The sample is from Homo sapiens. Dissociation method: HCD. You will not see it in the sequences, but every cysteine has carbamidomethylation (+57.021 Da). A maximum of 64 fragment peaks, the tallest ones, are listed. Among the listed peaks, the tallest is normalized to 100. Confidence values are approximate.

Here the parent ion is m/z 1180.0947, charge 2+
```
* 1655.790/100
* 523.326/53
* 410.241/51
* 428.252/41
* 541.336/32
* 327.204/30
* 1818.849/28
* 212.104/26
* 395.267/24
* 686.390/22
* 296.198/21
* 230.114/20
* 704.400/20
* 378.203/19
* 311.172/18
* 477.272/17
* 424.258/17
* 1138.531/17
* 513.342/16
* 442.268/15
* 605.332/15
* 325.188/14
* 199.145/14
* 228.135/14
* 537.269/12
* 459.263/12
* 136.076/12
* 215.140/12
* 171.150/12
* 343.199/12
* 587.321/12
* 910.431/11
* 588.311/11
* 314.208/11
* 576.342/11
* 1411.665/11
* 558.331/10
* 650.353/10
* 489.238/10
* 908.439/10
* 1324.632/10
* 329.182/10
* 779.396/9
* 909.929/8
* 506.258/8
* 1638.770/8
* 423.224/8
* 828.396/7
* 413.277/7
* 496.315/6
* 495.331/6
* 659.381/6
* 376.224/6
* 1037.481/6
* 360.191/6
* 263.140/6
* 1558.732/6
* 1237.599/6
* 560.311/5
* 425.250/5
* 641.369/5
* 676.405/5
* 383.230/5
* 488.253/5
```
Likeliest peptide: VVQTLYPFSSVTEEELNFEK (prob. 0.99)
PTMs: none
Formula: C108H163N23O36
Calculated monoisotopic mass: 2358.1631 Da
Precursor error: +5.0 ppm
Intensity explained: 75%
Bonds covered: 16 of 19
Protein match: Cytoplasmic protein NCK2 (NCK2, O43639)
Position in protein: 199-218
Neutral mass: 2358.175 Da
Fragment annotation:
- 136.076: immonium Y
- 171.150: a2
- 199.145: b2
- 212.104: internal QT-H2O
- 215.140: internal TL
- 228.135: internal VQ
- 230.114: internal QT
- 311.172: internal VQT-H2O
- 325.188: internal QTL-H2O
- 327.204: b3
- 329.182: internal VQT
- 343.199: internal QTL
- 360.191: internal TLY-H2O
- 378.203: internal TLY
- 410.241: b4-H2O
- 423.224: y3
- 428.252: b4
- 442.268: internal VQTL
- 513.342: a5
- 523.326: b5-H2O
- 537.269: y4
- 541.336: b5
- 650.353: y5
- 676.405: a6
- 686.390: b6-H2O
- 704.400: b6
- 779.396: y6
- 828.396: y14++
- 908.439: y7
- 909.929: y15++
- 910.431: y15++ isotope
- 1037.481: y8
- 1138.531: y9
- 1237.599: y10
- 1324.632: y11
- 1411.665: y12
- 1558.732: y13
- 1638.770: y14-NH3
- 1655.790: y14
- 1818.849: y15